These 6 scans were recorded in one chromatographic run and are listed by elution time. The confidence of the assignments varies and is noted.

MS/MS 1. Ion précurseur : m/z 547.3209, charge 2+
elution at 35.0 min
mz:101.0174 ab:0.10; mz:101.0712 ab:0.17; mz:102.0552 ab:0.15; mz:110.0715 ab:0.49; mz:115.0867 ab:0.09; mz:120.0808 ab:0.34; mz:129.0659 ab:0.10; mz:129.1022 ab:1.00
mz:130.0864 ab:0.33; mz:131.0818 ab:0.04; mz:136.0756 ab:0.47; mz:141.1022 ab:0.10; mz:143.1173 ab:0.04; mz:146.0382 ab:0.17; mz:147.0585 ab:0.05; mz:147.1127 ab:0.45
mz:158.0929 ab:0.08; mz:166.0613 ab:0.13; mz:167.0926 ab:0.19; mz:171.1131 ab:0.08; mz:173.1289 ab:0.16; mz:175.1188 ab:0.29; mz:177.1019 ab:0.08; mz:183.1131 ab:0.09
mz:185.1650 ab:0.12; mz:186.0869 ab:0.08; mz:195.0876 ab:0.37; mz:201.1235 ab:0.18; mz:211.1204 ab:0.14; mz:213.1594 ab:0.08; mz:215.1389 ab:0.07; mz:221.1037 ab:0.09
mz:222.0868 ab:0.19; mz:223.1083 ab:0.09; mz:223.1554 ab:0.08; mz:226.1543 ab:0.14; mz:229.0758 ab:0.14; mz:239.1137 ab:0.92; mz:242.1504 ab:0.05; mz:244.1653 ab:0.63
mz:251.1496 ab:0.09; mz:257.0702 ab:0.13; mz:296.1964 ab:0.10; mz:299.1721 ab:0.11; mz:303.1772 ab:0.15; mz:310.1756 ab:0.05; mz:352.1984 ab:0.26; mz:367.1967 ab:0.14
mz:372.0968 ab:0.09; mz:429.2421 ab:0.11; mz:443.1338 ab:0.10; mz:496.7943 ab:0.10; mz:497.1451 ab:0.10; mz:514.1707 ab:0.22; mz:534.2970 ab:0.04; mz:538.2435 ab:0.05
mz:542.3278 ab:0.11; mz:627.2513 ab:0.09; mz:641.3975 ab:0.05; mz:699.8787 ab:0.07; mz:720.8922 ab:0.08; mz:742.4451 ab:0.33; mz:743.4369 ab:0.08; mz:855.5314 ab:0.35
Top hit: THLTVLGQPK [99%]
Modifications: none
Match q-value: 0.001
Precursor neutral mass: 1092.627 Da
Peak identities:
mz:101.0174 ab:0.10 n/a; mz:101.0712 ab:0.17 immonium Q; mz:102.0552 ab:0.15 n/a; mz:110.0715 ab:0.49 immonium H; mz:115.0867 ab:0.09 n/a; mz:120.0808 ab:0.34 n/a; mz:129.0659 ab:0.10 n/a; mz:129.1022 ab:1.00 y1-H2O
mz:130.0864 ab:0.33 y1-NH3; mz:131.0818 ab:0.04 n/a; mz:136.0756 ab:0.47 n/a; mz:141.1022 ab:0.10 n/a; mz:143.1173 ab:0.04 n/a; mz:146.0382 ab:0.17 n/a; mz:147.0585 ab:0.05 n/a; mz:147.1127 ab:0.45 y1
mz:158.0929 ab:0.08 n/a; mz:166.0613 ab:0.13 n/a; mz:167.0926 ab:0.19 n/a; mz:171.1131 ab:0.08 n/a; mz:173.1289 ab:0.16 n/a; mz:175.1188 ab:0.29 n/a; mz:177.1019 ab:0.08 n/a; mz:183.1131 ab:0.09 n/a
mz:185.1650 ab:0.12 n/a; mz:186.0869 ab:0.08 n/a; mz:195.0876 ab:0.37 n/a; mz:201.1235 ab:0.18 n/a; mz:211.1204 ab:0.14 a2; mz:213.1594 ab:0.08 n/a; mz:215.1389 ab:0.07 n/a; mz:221.1037 ab:0.09 b2-H2O
mz:222.0868 ab:0.19 n/a; mz:223.1083 ab:0.09 n/a; mz:223.1554 ab:0.08 n/a; mz:226.1543 ab:0.14 y2-H2O; mz:229.0758 ab:0.14 n/a; mz:239.1137 ab:0.92 b2; mz:242.1504 ab:0.05 n/a; mz:244.1653 ab:0.63 y2
mz:251.1496 ab:0.09 n/a; mz:257.0702 ab:0.13 n/a; mz:296.1964 ab:0.10 n/a; mz:299.1721 ab:0.11 int. LGQ; mz:303.1772 ab:0.15 n/a; mz:310.1756 ab:0.05 n/a; mz:352.1984 ab:0.26 b3; mz:367.1967 ab:0.14 n/a
mz:372.0968 ab:0.09 n/a; mz:429.2421 ab:0.11 y4; mz:443.1338 ab:0.10 n/a; mz:496.7943 ab:0.10 y9²⁺; mz:497.1451 ab:0.10 n/a; mz:514.1707 ab:0.22 n/a; mz:534.2970 ab:0.04 n/a; mz:538.2435 ab:0.05 n/a
mz:542.3278 ab:0.11 y5; mz:627.2513 ab:0.09 n/a; mz:641.3975 ab:0.05 y6; mz:699.8787 ab:0.07 n/a; mz:720.8922 ab:0.08 n/a; mz:742.4451 ab:0.33 y7; mz:743.4369 ab:0.08 n/a; mz:855.5314 ab:0.35 y8

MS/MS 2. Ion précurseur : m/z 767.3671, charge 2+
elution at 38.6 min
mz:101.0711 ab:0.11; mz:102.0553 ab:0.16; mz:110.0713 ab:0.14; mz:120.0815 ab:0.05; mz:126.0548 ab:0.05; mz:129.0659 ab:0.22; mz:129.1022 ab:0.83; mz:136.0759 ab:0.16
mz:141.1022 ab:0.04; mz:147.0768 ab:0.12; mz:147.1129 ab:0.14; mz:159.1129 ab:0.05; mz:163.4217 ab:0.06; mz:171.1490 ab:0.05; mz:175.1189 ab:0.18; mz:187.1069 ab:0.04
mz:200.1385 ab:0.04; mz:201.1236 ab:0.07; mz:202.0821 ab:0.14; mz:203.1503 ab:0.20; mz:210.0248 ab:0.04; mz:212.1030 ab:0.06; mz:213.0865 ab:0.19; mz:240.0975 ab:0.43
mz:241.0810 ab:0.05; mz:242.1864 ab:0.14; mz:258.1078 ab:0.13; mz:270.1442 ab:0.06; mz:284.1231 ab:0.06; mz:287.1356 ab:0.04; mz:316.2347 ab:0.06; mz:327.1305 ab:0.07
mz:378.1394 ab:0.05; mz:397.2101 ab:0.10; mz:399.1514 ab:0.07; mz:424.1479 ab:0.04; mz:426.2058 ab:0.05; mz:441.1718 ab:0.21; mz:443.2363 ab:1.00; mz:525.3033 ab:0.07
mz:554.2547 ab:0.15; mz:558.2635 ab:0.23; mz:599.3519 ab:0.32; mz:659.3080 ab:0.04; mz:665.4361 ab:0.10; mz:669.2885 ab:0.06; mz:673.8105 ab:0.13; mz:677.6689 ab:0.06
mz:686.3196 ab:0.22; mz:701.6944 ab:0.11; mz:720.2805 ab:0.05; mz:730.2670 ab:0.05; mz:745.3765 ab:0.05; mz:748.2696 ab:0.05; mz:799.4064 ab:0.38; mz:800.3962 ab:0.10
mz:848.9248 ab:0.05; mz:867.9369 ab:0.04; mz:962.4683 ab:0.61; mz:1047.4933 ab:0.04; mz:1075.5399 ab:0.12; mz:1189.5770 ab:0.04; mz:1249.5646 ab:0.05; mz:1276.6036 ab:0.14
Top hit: EQSNIYLQN[Deamidated]GPNR [99%]
Modifications: deamidation on N9
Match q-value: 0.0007
Precursor neutral mass: 1532.720 Da
Peak identities:
mz:101.0711 ab:0.11 immonium Q; mz:102.0553 ab:0.16 a1; mz:110.0713 ab:0.14 n/a; mz:120.0815 ab:0.05 n/a; mz:126.0548 ab:0.05 n/a; mz:129.0659 ab:0.22 n/a; mz:129.1022 ab:0.83 n/a; mz:136.0759 ab:0.16 immonium Y
mz:141.1022 ab:0.04 n/a; mz:147.0768 ab:0.12 n/a; mz:147.1129 ab:0.14 n/a; mz:159.1129 ab:0.05 n/a; mz:163.4217 ab:0.06 n/a; mz:171.1490 ab:0.05 n/a; mz:175.1189 ab:0.18 y1; mz:187.1069 ab:0.04 n/a
mz:200.1385 ab:0.04 n/a; mz:201.1236 ab:0.07 n/a; mz:202.0821 ab:0.14 int. SN; mz:203.1503 ab:0.20 n/a; mz:210.0248 ab:0.04 n/a; mz:212.1030 ab:0.06 int. PN; mz:213.0865 ab:0.19 n/a; mz:240.0975 ab:0.43 b2-H2O
mz:241.0810 ab:0.05 b2-NH3; mz:242.1864 ab:0.14 n/a; mz:258.1078 ab:0.13 b2; mz:270.1442 ab:0.06 n/a; mz:284.1231 ab:0.06 n/a; mz:287.1356 ab:0.04 n/a; mz:316.2347 ab:0.06 n/a; mz:327.1305 ab:0.07 b3-H2O
mz:378.1394 ab:0.05 n/a; mz:397.2101 ab:0.10 n/a; mz:399.1514 ab:0.07 n/a; mz:424.1479 ab:0.04 n/a; mz:426.2058 ab:0.05 y4-NH3; mz:441.1718 ab:0.21 b4-H2O; mz:443.2363 ab:1.00 y4; mz:525.3033 ab:0.07 n/a
mz:554.2547 ab:0.15 b5-H2O; mz:558.2635 ab:0.23 y5; mz:599.3519 ab:0.32 n/a; mz:659.3080 ab:0.04 n/a; mz:665.4361 ab:0.10 n/a; mz:669.2885 ab:0.06 y6-NH3; mz:673.8105 ab:0.13 n/a; mz:677.6689 ab:0.06 n/a
mz:686.3196 ab:0.22 y6; mz:701.6944 ab:0.11 n/a; mz:720.2805 ab:0.05 n/a; mz:730.2670 ab:0.05 n/a; mz:745.3765 ab:0.05 n/a; mz:748.2696 ab:0.05 n/a; mz:799.4064 ab:0.38 y7; mz:800.3962 ab:0.10 n/a
mz:848.9248 ab:0.05 n/a; mz:867.9369 ab:0.04 n/a; mz:962.4683 ab:0.61 y8; mz:1047.4933 ab:0.04 n/a; mz:1075.5399 ab:0.12 y9; mz:1189.5770 ab:0.04 y10; mz:1249.5646 ab:0.05 n/a; mz:1276.6036 ab:0.14 n/a

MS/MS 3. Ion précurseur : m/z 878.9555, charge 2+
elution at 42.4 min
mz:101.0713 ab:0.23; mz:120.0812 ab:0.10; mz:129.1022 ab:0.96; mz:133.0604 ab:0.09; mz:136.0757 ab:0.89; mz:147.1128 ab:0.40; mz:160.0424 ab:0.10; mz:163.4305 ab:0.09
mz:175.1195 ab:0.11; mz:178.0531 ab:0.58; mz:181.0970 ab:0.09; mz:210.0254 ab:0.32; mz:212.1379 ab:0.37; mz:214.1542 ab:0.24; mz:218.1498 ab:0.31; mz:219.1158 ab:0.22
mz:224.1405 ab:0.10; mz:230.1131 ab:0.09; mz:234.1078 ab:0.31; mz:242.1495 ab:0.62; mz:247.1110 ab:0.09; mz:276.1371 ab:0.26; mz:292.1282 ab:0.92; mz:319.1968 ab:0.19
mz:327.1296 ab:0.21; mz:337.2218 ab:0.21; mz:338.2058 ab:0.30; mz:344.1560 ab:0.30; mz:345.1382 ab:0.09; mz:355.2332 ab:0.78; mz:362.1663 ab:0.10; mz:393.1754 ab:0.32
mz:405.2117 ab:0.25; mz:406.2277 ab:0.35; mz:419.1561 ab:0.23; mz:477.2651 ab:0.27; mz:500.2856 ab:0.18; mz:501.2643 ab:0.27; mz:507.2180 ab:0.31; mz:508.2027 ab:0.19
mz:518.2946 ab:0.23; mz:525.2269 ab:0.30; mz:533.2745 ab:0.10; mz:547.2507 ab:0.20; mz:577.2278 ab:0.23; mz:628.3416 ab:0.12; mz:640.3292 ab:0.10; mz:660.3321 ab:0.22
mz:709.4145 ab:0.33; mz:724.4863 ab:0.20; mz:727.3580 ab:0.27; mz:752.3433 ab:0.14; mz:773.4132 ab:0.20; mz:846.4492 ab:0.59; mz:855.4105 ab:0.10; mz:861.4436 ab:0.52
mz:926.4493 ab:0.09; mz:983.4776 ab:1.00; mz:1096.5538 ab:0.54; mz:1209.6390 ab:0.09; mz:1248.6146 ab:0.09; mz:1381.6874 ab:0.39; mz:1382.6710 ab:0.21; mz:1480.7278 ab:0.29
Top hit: KM[Oxidation]VGDIIGAQSYASTAK at M+1 [99%]
Modifications: oxidation on M2
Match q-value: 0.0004
Precursor neutral mass: 1755.896 Da (M+1 peak)
Peak identities:
mz:101.0713 ab:0.23 immonium Q; mz:120.0812 ab:0.10 n/a; mz:129.1022 ab:0.96 y1-H2O; mz:133.0604 ab:0.09 n/a; mz:136.0757 ab:0.89 immonium Y; mz:147.1128 ab:0.40 y1; mz:160.0424 ab:0.10 n/a; mz:163.4305 ab:0.09 n/a
mz:175.1195 ab:0.11 n/a; mz:178.0531 ab:0.58 n/a; mz:181.0970 ab:0.09 n/a; mz:210.0254 ab:0.32 n/a; mz:212.1379 ab:0.37 b2-CH4SO; mz:214.1542 ab:0.24 n/a; mz:218.1498 ab:0.31 y2; mz:219.1158 ab:0.22 n/a
mz:224.1405 ab:0.10 n/a; mz:230.1131 ab:0.09 n/a; mz:234.1078 ab:0.31 n/a; mz:242.1495 ab:0.62 int. IGA; mz:247.1110 ab:0.09 n/a; mz:276.1371 ab:0.26 b2; mz:292.1282 ab:0.92 n/a; mz:319.1968 ab:0.19 y3
mz:327.1296 ab:0.21 n/a; mz:337.2218 ab:0.21 n/a; mz:338.2058 ab:0.30 n/a; mz:344.1560 ab:0.30 int. GAQS; mz:345.1382 ab:0.09 n/a; mz:355.2332 ab:0.78 int. IIGA; mz:362.1663 ab:0.10 n/a; mz:393.1754 ab:0.32 n/a
mz:405.2117 ab:0.25 n/a; mz:406.2277 ab:0.35 y4; mz:419.1561 ab:0.23 int. M[Oxidation]VGD; mz:477.2651 ab:0.27 y5; mz:500.2856 ab:0.18 n/a; mz:501.2643 ab:0.27 n/a; mz:507.2180 ab:0.31 n/a; mz:508.2027 ab:0.19 n/a
mz:518.2946 ab:0.23 n/a; mz:525.2269 ab:0.30 n/a; mz:533.2745 ab:0.10 n/a; mz:547.2507 ab:0.20 b5; mz:577.2278 ab:0.23 n/a; mz:628.3416 ab:0.12 n/a; mz:640.3292 ab:0.10 y6; mz:660.3321 ab:0.22 b6
mz:709.4145 ab:0.33 n/a; mz:724.4863 ab:0.20 n/a; mz:727.3580 ab:0.27 y7; mz:752.3433 ab:0.14 n/a; mz:773.4132 ab:0.20 b7; mz:846.4492 ab:0.59 p-CH4SO²⁺; mz:855.4105 ab:0.10 y8; mz:861.4436 ab:0.52 n/a
mz:926.4493 ab:0.09 y9; mz:983.4776 ab:1.00 y10; mz:1096.5538 ab:0.54 y11; mz:1209.6390 ab:0.09 y12; mz:1248.6146 ab:0.09 n/a; mz:1381.6874 ab:0.39 y14; mz:1382.6710 ab:0.21 n/a; mz:1480.7278 ab:0.29 y15

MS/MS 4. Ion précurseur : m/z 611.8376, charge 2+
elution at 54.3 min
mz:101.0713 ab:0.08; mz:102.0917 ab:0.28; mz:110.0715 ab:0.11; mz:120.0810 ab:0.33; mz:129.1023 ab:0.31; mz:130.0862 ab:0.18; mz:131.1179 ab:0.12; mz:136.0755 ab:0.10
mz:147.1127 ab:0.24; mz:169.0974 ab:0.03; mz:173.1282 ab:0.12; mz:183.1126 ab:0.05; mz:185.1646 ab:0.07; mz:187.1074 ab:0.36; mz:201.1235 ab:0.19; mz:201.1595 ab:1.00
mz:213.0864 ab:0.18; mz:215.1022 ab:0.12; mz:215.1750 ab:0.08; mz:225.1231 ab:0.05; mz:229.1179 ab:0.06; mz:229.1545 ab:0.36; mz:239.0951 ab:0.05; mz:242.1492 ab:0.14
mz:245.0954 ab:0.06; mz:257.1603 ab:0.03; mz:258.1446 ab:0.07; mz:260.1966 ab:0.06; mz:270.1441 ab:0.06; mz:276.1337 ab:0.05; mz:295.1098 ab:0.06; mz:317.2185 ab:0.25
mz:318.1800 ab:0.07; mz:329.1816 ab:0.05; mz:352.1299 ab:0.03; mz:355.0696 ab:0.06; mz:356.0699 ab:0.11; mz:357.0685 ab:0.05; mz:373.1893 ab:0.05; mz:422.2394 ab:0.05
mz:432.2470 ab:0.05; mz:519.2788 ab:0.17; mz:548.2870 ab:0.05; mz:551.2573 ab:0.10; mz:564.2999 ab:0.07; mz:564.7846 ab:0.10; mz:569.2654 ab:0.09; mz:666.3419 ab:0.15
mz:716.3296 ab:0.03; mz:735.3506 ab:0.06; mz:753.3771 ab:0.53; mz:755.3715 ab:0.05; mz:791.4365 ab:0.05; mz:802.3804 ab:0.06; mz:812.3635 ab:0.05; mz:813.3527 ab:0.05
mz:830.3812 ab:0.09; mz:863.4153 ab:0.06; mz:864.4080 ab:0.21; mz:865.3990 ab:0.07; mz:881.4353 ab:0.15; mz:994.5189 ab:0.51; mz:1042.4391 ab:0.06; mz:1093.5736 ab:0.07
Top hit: unassigned
Precursor neutral mass: 1221.661 Da

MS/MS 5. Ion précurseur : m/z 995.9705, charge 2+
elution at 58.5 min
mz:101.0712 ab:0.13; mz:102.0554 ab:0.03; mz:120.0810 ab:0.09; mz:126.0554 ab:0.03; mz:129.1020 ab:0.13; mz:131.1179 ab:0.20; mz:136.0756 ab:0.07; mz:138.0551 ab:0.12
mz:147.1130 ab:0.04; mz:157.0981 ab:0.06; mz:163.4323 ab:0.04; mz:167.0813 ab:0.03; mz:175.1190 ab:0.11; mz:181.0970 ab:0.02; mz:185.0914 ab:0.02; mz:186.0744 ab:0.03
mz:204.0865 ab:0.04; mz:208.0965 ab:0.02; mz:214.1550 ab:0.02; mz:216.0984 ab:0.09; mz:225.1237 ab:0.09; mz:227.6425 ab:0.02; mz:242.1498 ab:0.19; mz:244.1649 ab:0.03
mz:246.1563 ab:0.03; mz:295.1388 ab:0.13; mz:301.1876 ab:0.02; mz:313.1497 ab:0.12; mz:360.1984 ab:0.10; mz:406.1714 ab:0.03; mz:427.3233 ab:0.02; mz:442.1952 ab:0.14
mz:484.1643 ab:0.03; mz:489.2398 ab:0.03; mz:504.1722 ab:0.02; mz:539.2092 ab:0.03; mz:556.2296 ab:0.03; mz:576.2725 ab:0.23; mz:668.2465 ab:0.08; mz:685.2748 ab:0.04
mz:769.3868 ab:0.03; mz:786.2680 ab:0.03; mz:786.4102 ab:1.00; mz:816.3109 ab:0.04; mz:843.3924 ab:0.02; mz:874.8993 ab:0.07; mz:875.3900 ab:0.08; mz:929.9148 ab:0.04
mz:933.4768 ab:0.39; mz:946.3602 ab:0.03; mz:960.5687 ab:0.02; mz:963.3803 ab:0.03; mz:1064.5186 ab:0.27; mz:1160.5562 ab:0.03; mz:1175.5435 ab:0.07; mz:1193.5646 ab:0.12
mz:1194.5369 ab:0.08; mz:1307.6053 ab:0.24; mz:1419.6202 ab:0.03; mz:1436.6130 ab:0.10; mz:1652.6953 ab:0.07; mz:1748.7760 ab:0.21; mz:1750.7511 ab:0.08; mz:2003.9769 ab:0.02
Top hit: LQPSQENEMFPISENAR at M+1 [99%]
Modifications: none
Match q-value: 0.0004
Precursor neutral mass: 1989.926 Da (M+1 peak)
Peak identities:
mz:101.0712 ab:0.13 immonium Q; mz:102.0554 ab:0.03 immonium E; mz:120.0810 ab:0.09 immonium F; mz:126.0554 ab:0.03 n/a; mz:129.1020 ab:0.13 n/a; mz:131.1179 ab:0.20 n/a; mz:136.0756 ab:0.07 n/a; mz:138.0551 ab:0.12 n/a
mz:147.1130 ab:0.04 n/a; mz:157.0981 ab:0.06 int. PS-CO; mz:163.4323 ab:0.04 n/a; mz:167.0813 ab:0.03 int. PS-H2O; mz:175.1190 ab:0.11 y1; mz:181.0970 ab:0.02 n/a; mz:185.0914 ab:0.02 int. PS; mz:186.0744 ab:0.03 n/a
mz:204.0865 ab:0.04 n/a; mz:208.0965 ab:0.02 n/a; mz:214.1550 ab:0.02 a2; mz:216.0984 ab:0.09 int. SQ; mz:225.1237 ab:0.09 b2-NH3; mz:227.6425 ab:0.02 n/a; mz:242.1498 ab:0.19 b2; mz:244.1649 ab:0.03 n/a
mz:246.1563 ab:0.03 y2; mz:295.1388 ab:0.13 int. QPS-H2O; mz:301.1876 ab:0.02 n/a; mz:313.1497 ab:0.12 int. QPS; mz:360.1984 ab:0.10 y3; mz:406.1714 ab:0.03 n/a; mz:427.3233 ab:0.02 n/a; mz:442.1952 ab:0.14 int. PSQE
mz:484.1643 ab:0.03 n/a; mz:489.2398 ab:0.03 y4; mz:504.1722 ab:0.02 int. ENEM; mz:539.2092 ab:0.03 n/a; mz:556.2296 ab:0.03 n/a; mz:576.2725 ab:0.23 y5; mz:668.2465 ab:0.08 n/a; mz:685.2748 ab:0.04 int. PSQENE
mz:769.3868 ab:0.03 y7-NH3; mz:786.2680 ab:0.03 n/a; mz:786.4102 ab:1.00 y7; mz:816.3109 ab:0.04 n/a; mz:843.3924 ab:0.02 n/a; mz:874.8993 ab:0.07 y15²⁺; mz:875.3900 ab:0.08 n/a; mz:929.9148 ab:0.04 y16-H2O²⁺
mz:933.4768 ab:0.39 y8; mz:946.3602 ab:0.03 n/a; mz:960.5687 ab:0.02 n/a; mz:963.3803 ab:0.03 n/a; mz:1064.5186 ab:0.27 y9; mz:1160.5562 ab:0.03 n/a; mz:1175.5435 ab:0.07 y10-H2O; mz:1193.5646 ab:0.12 y10
mz:1194.5369 ab:0.08 n/a; mz:1307.6053 ab:0.24 y11; mz:1419.6202 ab:0.03 y12-NH3; mz:1436.6130 ab:0.10 n/a; mz:1652.6953 ab:0.07 n/a; mz:1748.7760 ab:0.21 y15; mz:1750.7511 ab:0.08 n/a; mz:2003.9769 ab:0.02 n/a

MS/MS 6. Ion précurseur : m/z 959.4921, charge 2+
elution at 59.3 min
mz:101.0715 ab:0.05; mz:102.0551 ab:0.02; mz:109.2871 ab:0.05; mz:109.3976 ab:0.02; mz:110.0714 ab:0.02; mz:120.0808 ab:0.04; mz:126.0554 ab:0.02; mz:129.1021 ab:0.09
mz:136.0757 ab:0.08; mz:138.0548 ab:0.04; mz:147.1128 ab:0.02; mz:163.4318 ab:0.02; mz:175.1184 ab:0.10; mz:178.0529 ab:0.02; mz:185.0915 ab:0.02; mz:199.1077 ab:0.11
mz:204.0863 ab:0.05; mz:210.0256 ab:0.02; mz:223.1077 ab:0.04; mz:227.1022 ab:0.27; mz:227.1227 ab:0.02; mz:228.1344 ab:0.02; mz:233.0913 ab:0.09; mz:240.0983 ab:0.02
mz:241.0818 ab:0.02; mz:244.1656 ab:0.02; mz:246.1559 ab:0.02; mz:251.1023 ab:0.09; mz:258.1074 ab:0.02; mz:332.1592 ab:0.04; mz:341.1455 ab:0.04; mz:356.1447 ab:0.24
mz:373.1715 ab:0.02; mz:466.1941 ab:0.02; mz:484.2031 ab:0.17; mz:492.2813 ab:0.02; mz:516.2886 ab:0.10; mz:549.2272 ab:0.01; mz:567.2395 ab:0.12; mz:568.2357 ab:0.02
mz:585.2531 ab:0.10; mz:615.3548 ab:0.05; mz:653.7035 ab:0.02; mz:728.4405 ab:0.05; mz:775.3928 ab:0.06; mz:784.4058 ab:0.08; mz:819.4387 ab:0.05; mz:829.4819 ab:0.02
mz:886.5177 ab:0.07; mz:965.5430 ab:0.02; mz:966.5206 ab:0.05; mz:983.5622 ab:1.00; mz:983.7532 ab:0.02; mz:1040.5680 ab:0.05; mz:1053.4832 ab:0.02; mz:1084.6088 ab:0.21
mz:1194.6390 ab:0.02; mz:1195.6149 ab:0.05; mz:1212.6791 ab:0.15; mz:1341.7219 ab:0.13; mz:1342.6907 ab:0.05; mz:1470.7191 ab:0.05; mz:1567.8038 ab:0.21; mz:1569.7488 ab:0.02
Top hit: YSVPEEQTPGTLVGNVAR at M+1 [99%]
Modifications: none
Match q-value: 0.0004
Precursor neutral mass: 1916.970 Da (M+1 peak)
Peak identities:
mz:101.0715 ab:0.05 immonium Q; mz:102.0551 ab:0.02 immonium E; mz:109.2871 ab:0.05 n/a; mz:109.3976 ab:0.02 n/a; mz:110.0714 ab:0.02 n/a; mz:120.0808 ab:0.04 n/a; mz:126.0554 ab:0.02 n/a; mz:129.1021 ab:0.09 n/a
mz:136.0757 ab:0.08 immonium Y; mz:138.0548 ab:0.04 n/a; mz:147.1128 ab:0.02 n/a; mz:163.4318 ab:0.02 n/a; mz:175.1184 ab:0.10 y1; mz:178.0529 ab:0.02 n/a; mz:185.0915 ab:0.02 n/a; mz:199.1077 ab:0.11 int. TP
mz:204.0863 ab:0.05 n/a; mz:210.0256 ab:0.02 n/a; mz:223.1077 ab:0.04 a2; mz:227.1022 ab:0.27 int. PE; mz:227.1227 ab:0.02 n/a; mz:228.1344 ab:0.02 n/a; mz:233.0913 ab:0.09 b2-H2O; mz:240.0983 ab:0.02 int. EQ-H2O
mz:241.0818 ab:0.02 n/a; mz:244.1656 ab:0.02 n/a; mz:246.1559 ab:0.02 y2; mz:251.1023 ab:0.09 b2; mz:258.1074 ab:0.02 int. EQ; mz:332.1592 ab:0.04 b3-H2O; mz:341.1455 ab:0.04 n/a; mz:356.1447 ab:0.24 int. PEE
mz:373.1715 ab:0.02 n/a; mz:466.1941 ab:0.02 n/a; mz:484.2031 ab:0.17 int. PEEQ; mz:492.2813 ab:0.02 y10²⁺; mz:516.2886 ab:0.10 y5; mz:549.2272 ab:0.01 n/a; mz:567.2395 ab:0.12 n/a; mz:568.2357 ab:0.02 n/a
mz:585.2531 ab:0.10 int. PEEQT; mz:615.3548 ab:0.05 y6; mz:653.7035 ab:0.02 n/a; mz:728.4405 ab:0.05 y7; mz:775.3928 ab:0.06 n/a; mz:784.4058 ab:0.08 y15²⁺; mz:819.4387 ab:0.05 n/a; mz:829.4819 ab:0.02 y8
mz:886.5177 ab:0.07 y9; mz:965.5430 ab:0.02 y10-H2O; mz:966.5206 ab:0.05 n/a; mz:983.5622 ab:1.00 y10; mz:983.7532 ab:0.02 n/a; mz:1040.5680 ab:0.05 n/a; mz:1053.4832 ab:0.02 n/a; mz:1084.6088 ab:0.21 y11
mz:1194.6390 ab:0.02 n/a; mz:1195.6149 ab:0.05 n/a; mz:1212.6791 ab:0.15 y12; mz:1341.7219 ab:0.13 y13; mz:1342.6907 ab:0.05 n/a; mz:1470.7191 ab:0.05 n/a; mz:1567.8038 ab:0.21 y15; mz:1569.7488 ab:0.02 n/a

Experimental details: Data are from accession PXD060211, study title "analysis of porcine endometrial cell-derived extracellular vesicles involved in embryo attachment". The sample analysed here came from Sus scrofa domesticus. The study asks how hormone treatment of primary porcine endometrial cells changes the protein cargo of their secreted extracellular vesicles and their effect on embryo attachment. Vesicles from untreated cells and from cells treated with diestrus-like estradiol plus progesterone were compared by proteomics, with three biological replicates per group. The sample: strain: primary endometrial cells; material: extracellular vesicles from cell culture medium; medium: DMEM without fetal bovine serum. Digestion enzyme: trypsin. Which instrument? Q Exactive.